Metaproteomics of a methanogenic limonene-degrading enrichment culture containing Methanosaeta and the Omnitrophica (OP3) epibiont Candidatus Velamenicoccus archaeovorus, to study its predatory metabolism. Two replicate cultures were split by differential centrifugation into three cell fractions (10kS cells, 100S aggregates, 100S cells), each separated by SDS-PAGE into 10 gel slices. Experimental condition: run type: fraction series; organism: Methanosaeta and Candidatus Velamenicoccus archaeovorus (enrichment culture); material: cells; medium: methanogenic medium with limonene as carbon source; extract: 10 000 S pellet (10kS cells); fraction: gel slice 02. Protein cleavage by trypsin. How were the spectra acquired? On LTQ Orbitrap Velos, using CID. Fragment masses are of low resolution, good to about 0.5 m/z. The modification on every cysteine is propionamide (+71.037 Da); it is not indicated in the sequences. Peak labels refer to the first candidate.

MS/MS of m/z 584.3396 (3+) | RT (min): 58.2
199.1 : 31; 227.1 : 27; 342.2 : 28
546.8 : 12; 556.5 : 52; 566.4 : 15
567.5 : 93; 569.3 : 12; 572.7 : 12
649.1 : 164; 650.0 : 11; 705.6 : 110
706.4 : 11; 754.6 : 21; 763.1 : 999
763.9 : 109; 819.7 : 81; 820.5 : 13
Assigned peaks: 199.1 a2, 227.1 b2, 342.2 b3, 556.5 y9++, 569.3 b5, 649.1 y11++, 705.6 y12++, 763.1 y13++, 819.7 y14++
Putative IDs:
1. LLDLNAPEIIIRNEK | 90%
Molecular formula: C78H135N21O24
Error: -1.1 ppm
Intensity explained: 83%
Cleavages seen: 6 of 14
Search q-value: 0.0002
Observed mass: 1749.997 Da
Residues whose order the peaks leave open: P7-K15